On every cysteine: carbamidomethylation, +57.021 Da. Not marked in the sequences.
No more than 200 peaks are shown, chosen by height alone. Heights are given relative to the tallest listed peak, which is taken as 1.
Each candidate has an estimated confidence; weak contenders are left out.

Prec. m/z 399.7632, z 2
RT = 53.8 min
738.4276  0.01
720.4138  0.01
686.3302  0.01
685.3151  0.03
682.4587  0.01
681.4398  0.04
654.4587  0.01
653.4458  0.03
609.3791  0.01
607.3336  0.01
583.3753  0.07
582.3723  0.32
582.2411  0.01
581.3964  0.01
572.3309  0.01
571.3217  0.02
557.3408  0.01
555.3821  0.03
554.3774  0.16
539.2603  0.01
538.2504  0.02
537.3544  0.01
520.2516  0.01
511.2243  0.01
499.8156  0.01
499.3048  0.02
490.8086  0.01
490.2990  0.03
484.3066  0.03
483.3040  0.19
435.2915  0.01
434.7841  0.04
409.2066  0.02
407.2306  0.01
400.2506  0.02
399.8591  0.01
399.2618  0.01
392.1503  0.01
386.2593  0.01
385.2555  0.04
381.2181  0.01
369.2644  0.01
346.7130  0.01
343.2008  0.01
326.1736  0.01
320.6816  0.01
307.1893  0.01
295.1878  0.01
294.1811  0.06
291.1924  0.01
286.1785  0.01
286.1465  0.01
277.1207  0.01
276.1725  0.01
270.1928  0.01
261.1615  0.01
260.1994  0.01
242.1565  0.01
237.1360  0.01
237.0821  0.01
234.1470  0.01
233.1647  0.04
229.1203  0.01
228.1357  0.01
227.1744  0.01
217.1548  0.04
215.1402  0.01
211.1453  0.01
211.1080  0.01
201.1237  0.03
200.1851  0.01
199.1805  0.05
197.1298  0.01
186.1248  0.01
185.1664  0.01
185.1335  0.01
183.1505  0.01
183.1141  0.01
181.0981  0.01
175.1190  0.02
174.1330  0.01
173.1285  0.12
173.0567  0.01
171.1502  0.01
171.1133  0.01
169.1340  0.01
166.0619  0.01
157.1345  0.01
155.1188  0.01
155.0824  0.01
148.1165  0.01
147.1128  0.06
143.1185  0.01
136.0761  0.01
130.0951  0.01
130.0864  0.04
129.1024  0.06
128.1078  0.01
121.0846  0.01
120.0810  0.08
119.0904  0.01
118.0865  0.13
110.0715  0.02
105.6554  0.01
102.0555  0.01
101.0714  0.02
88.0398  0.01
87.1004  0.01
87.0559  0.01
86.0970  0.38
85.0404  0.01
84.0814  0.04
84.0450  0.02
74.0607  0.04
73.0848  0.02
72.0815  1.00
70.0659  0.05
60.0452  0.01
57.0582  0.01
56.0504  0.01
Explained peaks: 72.0815 is V immonium, 86.0970 is L/I immonium, 582.3723 is b5, 483.3040 is b4, 554.3774 is a5, 118.0865 is y1, 583.3753 is b5 isotope, 217.1548 is y2, 681.4398 is b6, 653.4458 is a6, 555.3821 is a5 isotope, 484.3066 is b4 isotope, 73.0848 is V immonium isotope, 87.0559 is N immonium, 242.1565 is b4^2+, 87.1004 is L/I immonium isotope, 369.2644 is b3, 270.1928 is b2, 119.0904 is y1 isotope
Rank 1: RIVNVVV
Reliability: low, 55%
Runners-up: none in contention
Measured neutral mass: 797.512 Da

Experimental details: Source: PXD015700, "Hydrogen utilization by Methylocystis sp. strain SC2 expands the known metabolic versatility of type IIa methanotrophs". Taxon: Methylocystis hydrogenophila. The sample: strain: SC2; material: cells. enzyme=trypsin. Measured on Q Exactive.